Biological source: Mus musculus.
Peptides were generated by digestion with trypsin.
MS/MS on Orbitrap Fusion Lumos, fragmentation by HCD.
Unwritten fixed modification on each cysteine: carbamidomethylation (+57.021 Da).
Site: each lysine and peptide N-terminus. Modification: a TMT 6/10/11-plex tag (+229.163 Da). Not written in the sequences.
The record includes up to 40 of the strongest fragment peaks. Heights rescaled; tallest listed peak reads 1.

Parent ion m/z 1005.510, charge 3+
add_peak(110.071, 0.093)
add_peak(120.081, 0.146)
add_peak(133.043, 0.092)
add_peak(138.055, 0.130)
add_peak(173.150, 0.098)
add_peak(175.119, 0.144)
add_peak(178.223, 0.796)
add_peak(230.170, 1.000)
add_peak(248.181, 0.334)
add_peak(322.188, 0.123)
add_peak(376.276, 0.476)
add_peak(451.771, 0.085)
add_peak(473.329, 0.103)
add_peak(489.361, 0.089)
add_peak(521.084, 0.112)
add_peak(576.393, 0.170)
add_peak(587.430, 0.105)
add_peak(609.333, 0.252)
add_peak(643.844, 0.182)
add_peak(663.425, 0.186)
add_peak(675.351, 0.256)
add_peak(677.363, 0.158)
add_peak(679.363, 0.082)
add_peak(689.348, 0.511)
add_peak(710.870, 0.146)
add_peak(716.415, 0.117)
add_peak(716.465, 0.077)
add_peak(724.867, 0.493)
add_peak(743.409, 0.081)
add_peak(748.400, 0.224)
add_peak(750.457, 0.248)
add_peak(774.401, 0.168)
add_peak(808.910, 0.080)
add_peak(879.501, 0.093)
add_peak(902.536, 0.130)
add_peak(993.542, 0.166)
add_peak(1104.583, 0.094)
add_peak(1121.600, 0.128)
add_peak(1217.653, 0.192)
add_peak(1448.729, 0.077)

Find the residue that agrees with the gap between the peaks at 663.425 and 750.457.
A gap of 87.032 fits serine (S), residue mass 87.032.

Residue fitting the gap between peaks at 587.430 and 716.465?
Measured gap 129.035 versus residue mass 129.043: a match to glutamate (E).

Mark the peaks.
376.276 -> y1 +K; 489.361 -> y2 +L; 576.393 -> y3 +S; 663.425 -> y4 +S; 750.457 -> y5 +S; 879.501 -> y6 +E; 993.542 -> y7 +N; 1121.600 -> y8 +Q; 587.430 -> b1 +K; 716.465 -> b2 +E; 902.536 -> b4 +GE; 451.771 -> b4^2; 1217.653 -> b6 +WE; 609.333 -> b6^2; 689.348 -> b7^2 +C; 1448.729 -> b8 +A; 724.867 -> b8^2; 774.401 -> b9^2 +V; 1104.583 -> y8-17; 133.043 -> imm. C(cam); 230.170 -> whole tag

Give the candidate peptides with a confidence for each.
KEGEWECAVCSVQNESSSLK, 99%

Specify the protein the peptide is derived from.
E3 SUMO-protein ligase RanBP2 (Ranbp2, Q9ERU9), residues 1617 to 1636.

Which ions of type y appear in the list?
y1, y2, y3, y4, y5, y6, y7 and y8.